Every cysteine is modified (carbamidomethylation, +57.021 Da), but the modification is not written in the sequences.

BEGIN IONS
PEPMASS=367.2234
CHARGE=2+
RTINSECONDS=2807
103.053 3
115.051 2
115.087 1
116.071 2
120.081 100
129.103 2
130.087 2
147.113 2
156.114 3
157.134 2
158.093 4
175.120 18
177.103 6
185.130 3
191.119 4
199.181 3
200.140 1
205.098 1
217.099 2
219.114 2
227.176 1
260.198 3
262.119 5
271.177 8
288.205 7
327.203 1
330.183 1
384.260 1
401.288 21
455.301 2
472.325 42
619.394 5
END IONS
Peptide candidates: {"GGFALLR": 0.50, "GGFAILR": 0.50}
Measured neutral mass: 732.432 Da
Labelled peaks, assuming the first:
115.051 b2
120.081 imm F
157.134 AL-CO internal
158.093 y1-NH3
175.120 y1
177.103 GF-CO internal
185.130 AL internal
191.119 FA-CO internal
199.181 LL-CO internal
205.098 GF internal
219.114 FA internal
227.176 LL internal
262.119 b3
271.177 y2-NH3
288.205 y2
384.260 y3-NH3
401.288 y3
455.301 y4-NH3
472.325 y4
619.394 y5

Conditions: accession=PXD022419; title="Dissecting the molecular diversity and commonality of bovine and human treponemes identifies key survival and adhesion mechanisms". Sample details: organism: Treponema sp. T19; material: cell pellet. The protease used was trypsin. Spectra from Q Exactive.